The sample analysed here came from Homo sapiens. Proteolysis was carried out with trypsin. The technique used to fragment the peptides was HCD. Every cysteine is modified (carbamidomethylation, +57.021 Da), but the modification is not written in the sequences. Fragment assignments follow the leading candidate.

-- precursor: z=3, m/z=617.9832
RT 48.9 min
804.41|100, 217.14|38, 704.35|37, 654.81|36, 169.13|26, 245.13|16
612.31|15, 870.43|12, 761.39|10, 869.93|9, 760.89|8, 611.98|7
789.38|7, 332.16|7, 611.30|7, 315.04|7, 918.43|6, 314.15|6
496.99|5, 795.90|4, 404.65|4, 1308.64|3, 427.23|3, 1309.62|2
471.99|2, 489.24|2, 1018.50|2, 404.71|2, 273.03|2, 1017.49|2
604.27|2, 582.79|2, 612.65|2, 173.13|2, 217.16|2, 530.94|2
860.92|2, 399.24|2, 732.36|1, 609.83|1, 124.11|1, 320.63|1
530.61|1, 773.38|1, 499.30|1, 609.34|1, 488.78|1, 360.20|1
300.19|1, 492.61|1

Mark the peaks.
a2 = 217.14, b2 = 245.13, internal-SLV = 300.19, b3-H2O = 314.15, b3 = 332.16, y3 = 360.20, b4-H2O = 427.23, y4 = 489.24, y10 2+ = 582.79, y5 = 604.27, y11 2+ = 611.30, prec-H2O 3+ = 611.98, prec-NH3 3+ = 612.31, y12 2+ = 654.81, y13 2+ = 704.35, y6 = 732.36, y14 2+ = 760.89, y14 2+ 13C = 761.39, y7 = 789.38, y15-NH3 2+ = 795.90, y15 2+ = 804.41, y16-H2O 2+ = 860.92, y16 2+ = 869.93, y16 2+ 13C = 870.43, y8 = 918.43, y9 = 1017.49, y9 13C = 1018.50

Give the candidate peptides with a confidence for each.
{"LMSLVSGFVEGKDEQGR": "99%"}

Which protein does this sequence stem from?
Bestrophin-1 (BEST1, O76090), residues 106 to 122.